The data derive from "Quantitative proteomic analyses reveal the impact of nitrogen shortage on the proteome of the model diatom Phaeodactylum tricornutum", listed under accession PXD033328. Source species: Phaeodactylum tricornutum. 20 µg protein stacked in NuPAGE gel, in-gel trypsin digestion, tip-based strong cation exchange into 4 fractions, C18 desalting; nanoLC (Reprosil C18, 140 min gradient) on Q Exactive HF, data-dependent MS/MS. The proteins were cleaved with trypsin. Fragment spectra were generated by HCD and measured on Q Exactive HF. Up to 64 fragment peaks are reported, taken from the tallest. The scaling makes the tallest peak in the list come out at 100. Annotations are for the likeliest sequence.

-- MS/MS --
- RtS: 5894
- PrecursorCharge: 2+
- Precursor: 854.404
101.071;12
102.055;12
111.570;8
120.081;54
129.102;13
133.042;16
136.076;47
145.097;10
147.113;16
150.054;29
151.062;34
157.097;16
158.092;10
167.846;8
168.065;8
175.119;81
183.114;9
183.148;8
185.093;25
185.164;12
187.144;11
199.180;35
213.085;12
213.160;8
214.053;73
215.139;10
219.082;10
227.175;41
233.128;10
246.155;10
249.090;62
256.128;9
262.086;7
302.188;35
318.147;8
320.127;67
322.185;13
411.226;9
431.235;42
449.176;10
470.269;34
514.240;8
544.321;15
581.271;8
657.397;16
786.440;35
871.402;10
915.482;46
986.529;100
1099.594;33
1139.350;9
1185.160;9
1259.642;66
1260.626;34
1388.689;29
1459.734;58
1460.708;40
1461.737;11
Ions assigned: y1+ at 175.12, y2+ at 246.16, y4+ at 431.24, y5+ at 544.32, y6+ at 657.40, y7+ at 786.44, y8+ at 915.48, y9+ at 986.53, y10+ at 1099.59, y11+ at 1259.64, y12+ at 1388.69, y13+ at 1459.73, b2+ at 249.09, b3+ at 320.13, b4+ at 449.18, y1-NH3+ at 158.09, b2-CH4SO+ at 185.09, b3-CH4SO+ at 256.13, int LI-CO at 199.18, int M(ox)A at 219.08, int LI at 227.18, immonium E at 102.06, immonium C(cam) at 133.04
Hits:
  TM(ox)AEC(cam)LAEELINAAR - very high, 99%
Chemical formula: C69H118N20O26S2 | Share of listed intensity explained: 56% | Bonds covered: 12 of 14 | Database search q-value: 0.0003 | Species: Phaeodactylum tricornutum | Precursor neutral mass: 1706.793 Da | Order not shown by the fragments: T1-M2, N12-A13